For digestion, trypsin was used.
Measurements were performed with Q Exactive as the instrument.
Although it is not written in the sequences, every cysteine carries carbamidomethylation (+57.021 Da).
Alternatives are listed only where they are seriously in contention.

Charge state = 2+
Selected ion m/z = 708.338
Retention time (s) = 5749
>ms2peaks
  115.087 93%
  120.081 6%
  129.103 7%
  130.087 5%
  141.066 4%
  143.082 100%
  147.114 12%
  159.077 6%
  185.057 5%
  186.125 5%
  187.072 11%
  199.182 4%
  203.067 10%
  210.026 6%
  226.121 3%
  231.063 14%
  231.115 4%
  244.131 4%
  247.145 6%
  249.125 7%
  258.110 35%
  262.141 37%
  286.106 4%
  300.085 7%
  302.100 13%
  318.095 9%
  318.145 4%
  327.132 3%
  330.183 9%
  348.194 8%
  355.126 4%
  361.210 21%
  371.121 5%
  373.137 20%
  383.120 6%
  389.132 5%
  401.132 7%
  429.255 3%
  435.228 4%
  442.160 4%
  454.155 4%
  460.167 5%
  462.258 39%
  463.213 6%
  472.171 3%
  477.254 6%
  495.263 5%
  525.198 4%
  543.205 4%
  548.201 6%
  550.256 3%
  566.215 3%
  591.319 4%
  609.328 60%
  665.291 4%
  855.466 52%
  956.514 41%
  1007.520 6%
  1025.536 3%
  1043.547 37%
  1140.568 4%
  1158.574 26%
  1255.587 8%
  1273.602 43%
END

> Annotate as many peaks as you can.
143.082 -> b2, 115.087 -> a2, 609.328 -> y5, 855.466 -> y7, 1273.602 -> y11, 956.514 -> y8, 462.258 -> y4, 262.141 -> y2, 1043.547 -> y9, 258.110 -> b3, 1158.574 -> y10, 361.210 -> y3, 373.137 -> b4, 231.063 -> int(DD), 302.100 -> int(ADD), 147.114 -> y1, 187.072 -> int(AD), 203.067 -> int(DS), 318.095 -> int(DDS), 330.183 -> int(TFV-H2O), 348.194 -> int(TFV), 1255.587 -> y11-H2O, 129.103 -> y1-H2O, 300.085 -> int(DDS-H2O), 249.125 -> int(TF), 247.145 -> int(FV), 120.081 -> immonium F, 159.077 -> int(AD-CO), 460.167 -> b5, 495.263 -> int(TFVF), 130.087 -> y1-NH3, 185.057 -> int(DS-H2O), 389.132 -> int(ADDS), 244.131 -> y2-H2O, 591.319 -> y5-H2O, 543.205 -> b6-H2O, 435.228 -> int(STFV), 231.115 -> int(TF-H2O), 1140.568 -> y10-H2O, 355.126 -> b4-H2O, 442.160 -> b5-H2O, 1025.536 -> y9-H2O

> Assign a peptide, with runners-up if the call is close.
AADDSTFVFTVDK - confident, 99%

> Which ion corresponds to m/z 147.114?
The identity of the m/z 147.114 peak is y1: the last residue (K), charge 1+.

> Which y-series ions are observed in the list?
y1, y2, y3, y4, y5, y7, y8, y9, y10 and y11.